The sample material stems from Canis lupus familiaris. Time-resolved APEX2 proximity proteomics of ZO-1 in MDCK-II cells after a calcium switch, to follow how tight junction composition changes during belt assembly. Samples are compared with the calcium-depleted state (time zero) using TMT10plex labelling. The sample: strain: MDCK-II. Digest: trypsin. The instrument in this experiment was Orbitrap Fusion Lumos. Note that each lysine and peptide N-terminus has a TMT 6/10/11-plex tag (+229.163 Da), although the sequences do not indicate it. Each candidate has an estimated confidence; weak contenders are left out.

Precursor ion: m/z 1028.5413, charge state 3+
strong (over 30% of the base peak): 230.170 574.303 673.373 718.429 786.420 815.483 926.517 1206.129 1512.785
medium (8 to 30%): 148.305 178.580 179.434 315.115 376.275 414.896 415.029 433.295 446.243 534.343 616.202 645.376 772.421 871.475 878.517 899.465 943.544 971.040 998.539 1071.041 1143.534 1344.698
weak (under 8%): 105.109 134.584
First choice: SEGAVPEEDAKPAASAGDQPPSTGK
ID confidence: 99%
Theoretical neutral mass: 3082.6027 Da; Residues the ladder does not order: S1-E2, G3-A4, P6-E7, E8-D9, A10-K11, P12-A13, A14-D18, P21-S22
Assignments:
* 230.170 = whole tag
* 376.275 = y1
* 433.295 = y2
* 446.243 = b2
* 534.343 = y3
* 574.303 = b4
* 645.376 = a5
* 673.373 = b5
* 718.429 = y5
* 786.420 = b11++
* 815.483 = y6
* 871.475 = a7
* 899.465 = b7
* 926.517 = y7-NH3
* 943.544 = y7
* 971.040 = y16++
* 1071.041 = b18++
* 1143.534 = b9
* 1206.129 = y20++
* 1344.698 = y12
* 1512.785 = y14